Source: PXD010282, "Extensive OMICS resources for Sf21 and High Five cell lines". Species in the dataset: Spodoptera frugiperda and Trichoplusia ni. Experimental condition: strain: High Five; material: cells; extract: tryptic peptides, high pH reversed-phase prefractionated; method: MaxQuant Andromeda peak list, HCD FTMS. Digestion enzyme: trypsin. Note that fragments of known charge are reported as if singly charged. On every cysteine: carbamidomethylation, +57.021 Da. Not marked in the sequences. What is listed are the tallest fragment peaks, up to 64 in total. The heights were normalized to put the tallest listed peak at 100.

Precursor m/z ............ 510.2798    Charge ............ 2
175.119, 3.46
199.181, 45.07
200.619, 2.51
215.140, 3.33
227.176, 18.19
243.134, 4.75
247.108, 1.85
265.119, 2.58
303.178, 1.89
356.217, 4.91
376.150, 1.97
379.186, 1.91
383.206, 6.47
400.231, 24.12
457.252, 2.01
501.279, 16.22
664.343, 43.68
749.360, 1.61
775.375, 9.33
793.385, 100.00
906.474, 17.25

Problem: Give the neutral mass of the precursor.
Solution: M = (m/z − 1.00728) × 2 = 1018.545 Da.

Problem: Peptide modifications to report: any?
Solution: None.

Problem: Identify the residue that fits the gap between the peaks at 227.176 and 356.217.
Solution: The spacing comes out at 129.041. That corresponds to glutamate (E), residue mass 129.043.

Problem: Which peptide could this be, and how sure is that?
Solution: LLEYTPGAR
Estimated confidence: 0.99

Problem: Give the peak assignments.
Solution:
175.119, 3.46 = y1
199.181, 45.07 = a2
200.619, 2.51 = y4++
215.140, 3.33 = internal LE-CO
227.176, 18.19 = b2
243.134, 4.75 = internal LE
247.108, 1.85 = internal YT-H2O
265.119, 2.58 = internal YT
303.178, 1.89 = y3
356.217, 4.91 = b3
376.150, 1.97 = unassigned
379.186, 1.91 = unassigned
383.206, 6.47 = y4-NH3
400.231, 24.12 = y4
457.252, 2.01 = unassigned
501.279, 16.22 = y5
664.343, 43.68 = y6
749.360, 1.61 = unassigned
775.375, 9.33 = y7-H2O
793.385, 100.00 = y7
906.474, 17.25 = y8

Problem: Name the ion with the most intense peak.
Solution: Peak m/z 793.385 -> y7: the last 7 residues (EYTPGAR), charge 1+.

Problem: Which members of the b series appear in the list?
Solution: b2 and b3.

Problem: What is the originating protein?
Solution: Glycogen synthase kinase-3 beta isoform X1 (LOC118281911, A0A9R0DKK1, Spodoptera frugiperda), residues 386 to 394 (other genes whose proteins hold it: 3).

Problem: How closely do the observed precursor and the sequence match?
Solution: Since the calculated m/z is 510.2796, the error works out to +0.3 ppm.